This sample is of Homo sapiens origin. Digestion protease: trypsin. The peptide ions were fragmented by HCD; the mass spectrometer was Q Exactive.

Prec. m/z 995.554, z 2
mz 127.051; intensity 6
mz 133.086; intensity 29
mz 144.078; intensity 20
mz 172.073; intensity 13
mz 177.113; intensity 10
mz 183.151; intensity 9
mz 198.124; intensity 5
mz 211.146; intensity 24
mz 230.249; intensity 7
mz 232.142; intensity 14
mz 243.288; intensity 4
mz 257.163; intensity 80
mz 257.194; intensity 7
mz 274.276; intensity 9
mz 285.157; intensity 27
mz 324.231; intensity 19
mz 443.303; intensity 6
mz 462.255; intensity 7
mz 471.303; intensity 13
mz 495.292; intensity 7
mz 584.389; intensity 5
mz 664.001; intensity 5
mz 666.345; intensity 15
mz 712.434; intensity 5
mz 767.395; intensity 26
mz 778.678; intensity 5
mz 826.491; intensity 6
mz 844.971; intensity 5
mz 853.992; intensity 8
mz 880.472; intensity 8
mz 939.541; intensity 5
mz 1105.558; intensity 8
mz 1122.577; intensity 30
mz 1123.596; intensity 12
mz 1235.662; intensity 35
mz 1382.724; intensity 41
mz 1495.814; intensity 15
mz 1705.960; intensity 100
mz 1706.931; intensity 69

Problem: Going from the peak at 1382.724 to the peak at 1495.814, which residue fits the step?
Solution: Difference 113.090, in line with leucine or isoleucine (L/I) (residue mass 113.084).

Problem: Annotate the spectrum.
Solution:
* 232.142 = y2 +GR
* 462.255 = y4 +MV
* 666.345 = y6 +GF
* 767.395 = y7 +T
* 880.472 = y8 +I
* 1122.577 = y10 +QN
* 1235.662 = y11 +L
* 1382.724 = y12 +F
* 1495.814 = y13 +L
* 1705.960 = y15 +PL
* 172.073 = b1 +[Carbamidomethyl]-N
* 285.157 = b2 +I
* 495.292 = b4 +PL
* 1105.558 = y10-17
* 844.971 = y15-17^2
* 144.078 = a1
* 257.163 = a2
* 183.151 = int IP-28
* 211.146 = int IP
* 324.231 = int IPL

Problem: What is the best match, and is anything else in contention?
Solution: [Carbamidomethyl]-NIPLLFLQNITGFMVGR (prob. 0.85); or none of these (prob. 0.15)

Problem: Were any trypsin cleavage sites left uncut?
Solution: Zero.

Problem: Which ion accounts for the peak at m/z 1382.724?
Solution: The peak at m/z 1382.724 comes from y12, that is, the last 12 residues (FLQNITGFMVGR), charge 1+.

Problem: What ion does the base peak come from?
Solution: The ion y15 accounts for m/z 1705.960: the last 15 residues (PLLFLQNITGFMVGR), charge 1+.